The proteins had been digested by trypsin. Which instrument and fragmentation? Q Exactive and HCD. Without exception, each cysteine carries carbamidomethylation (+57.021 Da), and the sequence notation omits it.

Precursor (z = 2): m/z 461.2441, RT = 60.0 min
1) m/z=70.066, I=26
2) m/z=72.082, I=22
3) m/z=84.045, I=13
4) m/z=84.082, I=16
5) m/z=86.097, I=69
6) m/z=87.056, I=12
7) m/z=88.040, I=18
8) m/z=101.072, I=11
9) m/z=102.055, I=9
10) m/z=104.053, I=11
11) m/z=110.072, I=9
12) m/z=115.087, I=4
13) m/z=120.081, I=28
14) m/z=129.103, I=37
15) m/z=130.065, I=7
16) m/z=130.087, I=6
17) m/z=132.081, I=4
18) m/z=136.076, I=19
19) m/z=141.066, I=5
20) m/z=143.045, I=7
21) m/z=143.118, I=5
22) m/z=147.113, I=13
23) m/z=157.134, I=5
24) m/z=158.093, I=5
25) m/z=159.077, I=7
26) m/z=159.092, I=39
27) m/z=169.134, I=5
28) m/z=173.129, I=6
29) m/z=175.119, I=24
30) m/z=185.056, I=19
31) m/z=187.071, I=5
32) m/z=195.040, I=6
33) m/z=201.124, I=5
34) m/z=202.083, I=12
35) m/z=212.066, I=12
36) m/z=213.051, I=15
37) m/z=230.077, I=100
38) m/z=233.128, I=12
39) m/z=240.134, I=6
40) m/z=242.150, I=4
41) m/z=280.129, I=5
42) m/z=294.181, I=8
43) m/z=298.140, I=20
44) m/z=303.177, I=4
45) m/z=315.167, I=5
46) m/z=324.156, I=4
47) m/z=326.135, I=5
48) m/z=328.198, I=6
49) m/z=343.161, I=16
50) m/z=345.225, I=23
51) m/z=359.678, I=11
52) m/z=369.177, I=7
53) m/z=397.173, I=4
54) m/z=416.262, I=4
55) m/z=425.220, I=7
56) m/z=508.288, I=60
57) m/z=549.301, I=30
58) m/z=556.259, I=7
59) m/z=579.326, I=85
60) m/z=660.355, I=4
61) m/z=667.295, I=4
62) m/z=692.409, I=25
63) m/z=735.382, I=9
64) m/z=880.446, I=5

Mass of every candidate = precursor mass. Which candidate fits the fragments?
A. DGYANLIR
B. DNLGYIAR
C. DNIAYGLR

Answer C: DNIAYGLR. Series b and y, matched ions: 1 for A, 5 for B and 7 for C.

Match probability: 99%
Ion assignments:
86.097	imm L/I
87.056	imm N
88.040	a1
136.076	imm Y
158.093	y1-NH3
175.119	y1
202.083	a2
212.066	b2-H2O
213.051	b2-NH3
230.077	b2
315.167	a3
326.135	b3-NH3
328.198	y3-NH3
343.161	b3
345.225	y3
397.173	b4-NH3
508.288	y4
579.326	y5
692.409	y6